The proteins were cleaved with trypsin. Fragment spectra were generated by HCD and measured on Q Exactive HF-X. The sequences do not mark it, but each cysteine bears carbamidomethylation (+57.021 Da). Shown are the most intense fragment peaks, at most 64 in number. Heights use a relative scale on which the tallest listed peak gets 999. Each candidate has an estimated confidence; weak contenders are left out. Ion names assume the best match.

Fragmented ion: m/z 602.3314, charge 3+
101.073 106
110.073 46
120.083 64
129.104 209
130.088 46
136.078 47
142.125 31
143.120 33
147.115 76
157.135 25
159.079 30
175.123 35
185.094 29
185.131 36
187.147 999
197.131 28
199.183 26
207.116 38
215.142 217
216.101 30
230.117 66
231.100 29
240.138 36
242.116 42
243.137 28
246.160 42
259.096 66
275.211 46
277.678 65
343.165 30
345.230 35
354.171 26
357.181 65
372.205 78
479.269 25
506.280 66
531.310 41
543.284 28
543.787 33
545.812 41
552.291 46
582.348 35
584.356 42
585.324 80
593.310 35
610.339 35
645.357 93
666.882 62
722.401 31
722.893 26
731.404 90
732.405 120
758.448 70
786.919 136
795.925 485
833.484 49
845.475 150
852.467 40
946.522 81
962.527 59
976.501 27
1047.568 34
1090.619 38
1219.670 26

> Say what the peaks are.
101.073 = Q immonium, 129.104 = y1-18, 130.088 = y1-17, 147.115 = y1, 187.147 = a2, 197.131 = b2-18, 215.142 = b2, 216.101 = internal SQ, 231.100 = internal ET, 243.137 = internal IE, 259.096 = internal EE, 275.211 = y2, 545.812 = y9(2+), 610.339 = y10(2+), 666.882 = y11(2+), 722.401 = y12-18(2+), 722.893 = y12-17(2+), 731.404 = y12(2+), 786.919 = y13-18(2+), 795.925 = y13(2+), 833.484 = y7, 852.467 = y14(2+), 962.527 = y8, 1090.619 = y9, 1219.670 = y10

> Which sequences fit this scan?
{"TIEEIEKETESQLKK": "secure"}